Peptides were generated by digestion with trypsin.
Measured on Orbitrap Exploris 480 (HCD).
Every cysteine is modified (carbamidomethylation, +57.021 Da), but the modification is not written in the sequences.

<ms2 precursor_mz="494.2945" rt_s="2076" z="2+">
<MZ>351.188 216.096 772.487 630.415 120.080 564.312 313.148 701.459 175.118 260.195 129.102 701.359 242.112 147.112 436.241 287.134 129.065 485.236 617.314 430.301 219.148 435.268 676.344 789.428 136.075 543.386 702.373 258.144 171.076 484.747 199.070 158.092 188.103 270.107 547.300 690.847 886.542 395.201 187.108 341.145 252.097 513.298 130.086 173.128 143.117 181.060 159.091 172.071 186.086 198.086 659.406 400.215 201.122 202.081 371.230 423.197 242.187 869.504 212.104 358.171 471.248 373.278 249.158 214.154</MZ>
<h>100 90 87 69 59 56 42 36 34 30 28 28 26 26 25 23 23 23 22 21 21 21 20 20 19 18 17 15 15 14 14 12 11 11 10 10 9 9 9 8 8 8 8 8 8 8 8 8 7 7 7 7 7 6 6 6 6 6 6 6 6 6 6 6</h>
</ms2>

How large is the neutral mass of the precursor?
986.574 Da, found by subtracting 1.00728 from the m/z and multiplying the difference by 2.

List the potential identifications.
TNAASLGILK
Estimated confidence: 99%

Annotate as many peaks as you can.
216.096 -> b2 | 772.487 -> y8 | 630.415 -> y6 | 701.459 -> y7 | 260.195 -> y2 | 129.102 -> y1-H2O | 147.112 -> y1 | 287.134 -> b3 | 430.301 -> y4 | 543.386 -> y5 | 258.144 -> internal SLG | 199.070 -> b2-NH3 | 188.103 -> a2 | 270.107 -> b3-NH3 | 886.542 -> y9 | 341.145 -> b4-NH3 | 130.086 -> y1-NH3 | 198.086 -> b2-H2O | 371.230 -> internal SLGI | 242.187 -> y2-H2O | 869.504 -> y9-NH3 | 358.171 -> b4 | 373.278 -> y3

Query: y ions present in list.
y1, y2, y3, y4, y5, y6, y7, y8 and y9.